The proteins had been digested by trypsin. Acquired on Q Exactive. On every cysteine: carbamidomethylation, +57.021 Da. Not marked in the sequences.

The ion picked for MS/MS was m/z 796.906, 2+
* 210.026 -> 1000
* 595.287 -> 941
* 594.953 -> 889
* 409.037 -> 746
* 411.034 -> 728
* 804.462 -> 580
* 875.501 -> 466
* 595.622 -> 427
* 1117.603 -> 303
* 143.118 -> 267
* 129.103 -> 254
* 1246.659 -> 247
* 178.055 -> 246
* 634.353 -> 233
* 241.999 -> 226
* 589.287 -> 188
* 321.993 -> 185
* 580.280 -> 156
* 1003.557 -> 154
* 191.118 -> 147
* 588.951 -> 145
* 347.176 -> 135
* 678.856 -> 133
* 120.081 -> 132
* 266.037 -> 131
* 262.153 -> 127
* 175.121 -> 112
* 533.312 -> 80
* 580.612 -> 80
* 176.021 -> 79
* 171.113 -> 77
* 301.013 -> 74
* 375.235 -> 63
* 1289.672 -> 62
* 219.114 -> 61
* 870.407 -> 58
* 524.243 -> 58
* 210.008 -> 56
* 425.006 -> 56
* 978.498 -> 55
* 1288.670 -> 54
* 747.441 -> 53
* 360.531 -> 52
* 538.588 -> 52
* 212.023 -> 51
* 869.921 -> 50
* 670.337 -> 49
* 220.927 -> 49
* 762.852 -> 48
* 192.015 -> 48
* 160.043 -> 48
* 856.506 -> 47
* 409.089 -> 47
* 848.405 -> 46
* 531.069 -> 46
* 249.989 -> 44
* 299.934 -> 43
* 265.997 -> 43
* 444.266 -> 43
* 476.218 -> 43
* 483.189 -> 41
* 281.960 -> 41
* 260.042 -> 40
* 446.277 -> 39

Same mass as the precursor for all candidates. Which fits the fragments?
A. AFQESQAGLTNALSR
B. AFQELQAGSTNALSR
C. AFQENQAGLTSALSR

Option C. The matched b and y ions number 9 for A, 10 for B and 15 for C.

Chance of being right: 99%
Ions assigned: y1 at 175.12, y2 at 262.15, y3 at 375.24, y4 at 446.28, y5 at 533.31, y6 at 634.35, y7 at 747.44, y8 at 804.46, y9 at 875.50, y10 at 1003.56, y11 at 1117.60, y12 at 1246.66, b2 at 219.11, b3 at 347.18, b4 at 476.22, y13-H2O^2 at 678.86, a2 at 191.12, imm F at 120.08